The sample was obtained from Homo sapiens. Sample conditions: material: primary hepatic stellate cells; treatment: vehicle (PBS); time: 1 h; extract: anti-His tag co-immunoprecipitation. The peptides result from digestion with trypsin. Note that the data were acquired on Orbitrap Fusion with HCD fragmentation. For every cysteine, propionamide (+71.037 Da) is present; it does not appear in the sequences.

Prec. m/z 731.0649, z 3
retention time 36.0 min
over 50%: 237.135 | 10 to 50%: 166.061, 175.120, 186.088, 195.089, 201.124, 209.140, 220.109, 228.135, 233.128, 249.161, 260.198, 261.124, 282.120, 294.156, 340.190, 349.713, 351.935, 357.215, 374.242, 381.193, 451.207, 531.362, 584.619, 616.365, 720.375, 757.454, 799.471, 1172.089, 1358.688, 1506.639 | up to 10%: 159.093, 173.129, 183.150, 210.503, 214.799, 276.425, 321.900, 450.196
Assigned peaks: {"b2+": 237.135, "a2+": 209.140, "b7+": 720.375, "int(HGS)": 282.120, "y3+": 374.242, "int(PLE)": 340.190, "y7-NH3+": 799.471, "b3+": 294.156, "y5+": 616.365, "b13-NH3+": 1358.688, "y3-NH3+": 357.215, "b4+": 381.193, "y2+": 260.198}
Ranked matches:
1. VHGSPLELKQDNGSIEINIK | 90%
Calculated mass: 2190.1644 Da; Precursor mass error: +3.8 ppm; Source protein: LIM and calponin homology domains-containing protein 1 (LIMCH1, Q9UPQ0); Location: 598-617; Precursor neutral mass: 2190.173 Da